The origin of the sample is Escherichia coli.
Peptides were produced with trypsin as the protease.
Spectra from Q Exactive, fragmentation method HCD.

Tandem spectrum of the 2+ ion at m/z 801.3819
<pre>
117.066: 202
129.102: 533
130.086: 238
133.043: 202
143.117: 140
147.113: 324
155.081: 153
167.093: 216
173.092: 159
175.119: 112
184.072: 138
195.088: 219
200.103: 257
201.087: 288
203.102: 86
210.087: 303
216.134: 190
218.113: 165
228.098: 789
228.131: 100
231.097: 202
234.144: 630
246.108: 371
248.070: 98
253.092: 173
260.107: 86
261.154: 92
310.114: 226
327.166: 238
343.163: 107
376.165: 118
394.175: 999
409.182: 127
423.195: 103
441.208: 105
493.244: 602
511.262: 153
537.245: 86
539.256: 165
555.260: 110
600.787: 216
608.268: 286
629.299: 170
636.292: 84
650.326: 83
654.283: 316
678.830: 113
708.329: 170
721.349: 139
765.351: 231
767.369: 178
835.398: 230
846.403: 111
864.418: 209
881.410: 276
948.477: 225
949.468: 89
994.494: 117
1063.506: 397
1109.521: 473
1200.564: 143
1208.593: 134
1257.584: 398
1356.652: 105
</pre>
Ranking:
- [+57.0215]-STVGHDLNLDVC[+57.0215]SK (prob. 0.60)
Precursor neutral mass: 1600.749 Da
Peak annotations:
<pre>
117.066: 202 (a1+)
129.102: 533 (y1-H2O+)
130.086: 238 (y1-NH3+)
133.043: 202 (C(cam) immonium)
143.117: 140 (?)
147.113: 324 (y1+)
155.081: 153 (?)
167.093: 216 (internal-GH-CO)
173.092: 159 (?)
175.119: 112 (?)
184.072: 138 (?)
195.088: 219 (internal-GH)
200.103: 257 (?)
201.087: 288 (?)
203.102: 86 (?)
210.087: 303 (?)
216.134: 190 (y2-H2O+)
218.113: 165 (a2+)
228.098: 789 (b2-H2O+)
228.131: 100 (?)
231.097: 202 (?)
234.144: 630 (y2+)
246.108: 371 (b2+)
248.070: 98 (internal-C[+57.0215]S)
253.092: 173 (internal-HD)
260.107: 86 (internal-VC[+57.0215])
261.154: 92 (?)
310.114: 226 (internal-GHD)
327.166: 238 (b3-H2O+)
343.163: 107 (internal-DLN)
376.165: 118 (y3-H2O+)
394.175: 999 (y3+)
409.182: 127 (internal-VGHD)
423.195: 103 (internal-GHDL)
441.208: 105 (b8++)
493.244: 602 (y4+)
511.262: 153 (a5+)
537.245: 86 (?)
539.256: 165 (b5+)
555.260: 110 (b10++)
600.787: 216 (y10++)
608.268: 286 (y5+)
629.299: 170 (y11++)
636.292: 84 (?)
650.326: 83 (?)
654.283: 316 (b6+)
678.830: 113 (y12++)
708.329: 170 (?)
721.349: 139 (y6+)
765.351: 231 (?)
767.369: 178 (b7+)
835.398: 230 (y7+)
846.403: 111 (?)
864.418: 209 (?)
881.410: 276 (b8+)
948.477: 225 (y8+)
949.468: 89 (?)
994.494: 117 (b9+)
1063.506: 397 (y9+)
1109.521: 473 (b10+)
1200.564: 143 (y10+)
1208.593: 134 (b11+)
1257.584: 398 (y11+)
1356.652: 105 (y12+)
</pre>